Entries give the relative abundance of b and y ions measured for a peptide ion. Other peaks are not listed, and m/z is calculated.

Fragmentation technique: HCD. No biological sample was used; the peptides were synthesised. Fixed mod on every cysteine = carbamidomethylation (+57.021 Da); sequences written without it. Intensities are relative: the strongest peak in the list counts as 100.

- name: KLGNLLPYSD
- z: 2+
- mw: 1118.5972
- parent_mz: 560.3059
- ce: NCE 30
|m/z|Int.|label|
|:---|:---|:---|
|134.045|18|y1|
|221.077|74|y2|
|242.186|3|b2|
|320.213|9|b6 2+|
|368.739|9|b7 2+|
|384.140|8|y3|
|413.251|2|b4|
|481.193|67|y4|
|493.787|3|b9 2+|
|526.335|18|b5|
|594.277|7|y5|
|639.419|100|b6|
|736.472|6|b7|
|899.535|44|b8|
|986.567|5|b9|
END

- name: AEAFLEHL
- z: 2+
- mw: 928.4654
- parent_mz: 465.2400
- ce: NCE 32
|m/z|Int.|label|
|:---|:---|:---|
|201.087|96|b2|
|269.161|100|y2|
|272.124|19|b3|
|329.682|5|y5 2+|
|398.203|34|y3|
|511.287|39|y4|
|658.356|30|y5|
|729.393|56|y6|
|858.436|4|y7|
END

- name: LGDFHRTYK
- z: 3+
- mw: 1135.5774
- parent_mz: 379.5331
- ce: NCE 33
|m/z|Int.|label|
|:---|:---|:---|
|147.113|77|y1|
|171.113|13|b2|
|286.140|6|b3|
|310.176|26|y2|
|352.696|86|y5 2+|
|411.224|12|y3|
|426.230|90|y6 2+|
|483.743|23|y7 2+|
|512.254|83|y8 2+|
|567.325|72|y4|
|704.384|100|y5|
|726.368|3|b6|
|851.452|25|y6|
END

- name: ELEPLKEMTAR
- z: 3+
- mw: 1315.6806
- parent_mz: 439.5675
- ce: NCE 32
|m/z|Int.|label|
|:---|:---|:---|
|174.106|2|y3 2+|
|175.119|40|y1|
|243.134|15|b2|
|246.156|16|y2|
|347.204|51|y3|
|368.195|41|y6 2+|
|424.737|21|y7 2+|
|473.263|97|y8 2+|
|478.244|54|y4|
|537.784|5|y9 2+|
|594.326|2|y10 2+|
|607.287|100|y5|
|735.382|89|y6|
|848.466|34|y7|
|945.519|3|y8|
END

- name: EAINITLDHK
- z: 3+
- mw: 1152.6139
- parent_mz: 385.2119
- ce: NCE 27
|m/z|Int.|label|
|:---|:---|:---|
|142.589|2|y2 2+|
|147.113|7|y1|
|200.103|2|y3 2+|
|201.087|6|b2|
|256.645|3|y4 2+|
|284.172|52|y2|
|307.169|11|y5 2+|
|314.171|3|b3|
|363.711|10|y6 2+|
|399.199|22|y3|
|420.732|21|y7 2+|
|428.214|8|b4|
|477.274|9|y8 2+|
|512.283|42|y4|
|541.298|2|b5|
|613.330|100|y5|
|726.414|16|y6|
|840.457|14|y7|
END

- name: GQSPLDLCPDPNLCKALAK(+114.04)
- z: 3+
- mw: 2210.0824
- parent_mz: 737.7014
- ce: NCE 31
|m/z|Int.|label|
|:---|:---|:---|
|186.087|100|b2|
|261.156|74|y1|
|273.119|50|b3|
|332.193|59|y2|
|445.277|10|y3|
|516.314|9|y4|
|564.813|62|y9 2+|
|598.283|4|b6|
|622.327|4|y10 2+|
|644.409|14|y5|
|670.853|31|y11 2+|
|711.367|11|b7|
|750.869|20|y12 2+|
|804.440|30|y6|
|864.924|7|y14 2+|
|917.524|17|y7|
|921.466|7|y15 2+|
|969.992|54|y16 2+|
|1013.508|22|y17 2+|
|1031.567|8|y8|
|1128.619|52|y9|
|1243.646|5|y10|
|1340.699|40|y11|
|1500.730|5|y12|
END

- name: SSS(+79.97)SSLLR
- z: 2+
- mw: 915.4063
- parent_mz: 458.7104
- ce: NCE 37
|m/z|Int.|label|
|:---|:---|:---|
|175.071|5|b2|
|175.119|46|y1|
|288.203|31|y2|
|401.287|37|y3|
|488.319|80|y4|
|575.351|100|y5|
END